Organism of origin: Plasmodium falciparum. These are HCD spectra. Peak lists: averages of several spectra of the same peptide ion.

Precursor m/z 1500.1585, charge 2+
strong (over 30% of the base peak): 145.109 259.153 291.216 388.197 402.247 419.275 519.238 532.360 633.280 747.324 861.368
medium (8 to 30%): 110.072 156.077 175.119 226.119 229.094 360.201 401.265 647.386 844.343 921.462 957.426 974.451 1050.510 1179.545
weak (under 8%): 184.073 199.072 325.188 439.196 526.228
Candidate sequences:
#1 [+144.1021]-NEMNNNLNNEFNNNEENC[+57.0215]DIQK[+144.1021], probability 99%
PTMs: an iTRAQ 4-plex tag on the N-terminus, carbamidomethylation on C18 and an iTRAQ 4-plex tag on K22; Molecular formula: C114[13C]6H187N37[15N]2O47S2; Theoretical neutral mass: 2998.3025 Da; Intensity explained: 89%; Bond coverage: 14 of 21; Residues the ladder does not order: N8-N14, N17-C18
Annotation: 291.216 -> y1; 388.197 -> b2; 532.360 -> y3; 861.368 -> b6; 402.247 -> y2-NH3; 633.280 -> b4; 145.109 -> tag ion; 259.153 -> b1; 419.275 -> y2; 747.324 -> b5; 519.238 -> b3; 921.462 -> y6; 401.265 -> y2-H2O; 844.343 -> b6-NH3; 360.201 -> a2; 974.451 -> b7; 647.386 -> y4; 229.094 -> internal-NN; 1050.510 -> y7; 957.426 -> b7-NH3; 1179.545 -> y8